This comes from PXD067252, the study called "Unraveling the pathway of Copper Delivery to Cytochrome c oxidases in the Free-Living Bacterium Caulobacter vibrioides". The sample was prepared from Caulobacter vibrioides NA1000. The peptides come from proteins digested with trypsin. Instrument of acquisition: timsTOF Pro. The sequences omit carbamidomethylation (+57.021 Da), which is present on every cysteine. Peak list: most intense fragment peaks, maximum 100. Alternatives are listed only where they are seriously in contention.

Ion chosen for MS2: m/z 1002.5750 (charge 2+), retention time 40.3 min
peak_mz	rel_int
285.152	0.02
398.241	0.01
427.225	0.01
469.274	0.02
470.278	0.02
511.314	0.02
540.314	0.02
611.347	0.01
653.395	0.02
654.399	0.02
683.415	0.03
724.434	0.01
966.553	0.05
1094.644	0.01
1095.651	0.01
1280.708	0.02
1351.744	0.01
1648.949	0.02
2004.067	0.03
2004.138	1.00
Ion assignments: 683.415 y6; 966.553 y8; 1094.644 y9; 1280.708 y11; 1351.744 y12; 1648.949 y15; 285.152 b4; 469.274 b6; 540.314 b7; 653.395 b8; 724.434 b9; 2004.138 prec; 1095.651 y9+i
Putative peptide: AAAAALALAADKPWPQVALR - probable
Modified residues: none | Molecular formula: C92H150N26O24 | Mass error: +1.9 ppm | Matched intensity: 90% | Bonds covered: 9 of 19 | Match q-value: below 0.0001 | Protein match: HTH tetR-type domain-containing protein (CCNA_00529, A0A0H3C4W5) | Residues: 9-28 | Measured neutral mass: 2003.135 Da | Residues the ladder does not order: A10-D11, P13-W14, P15-R20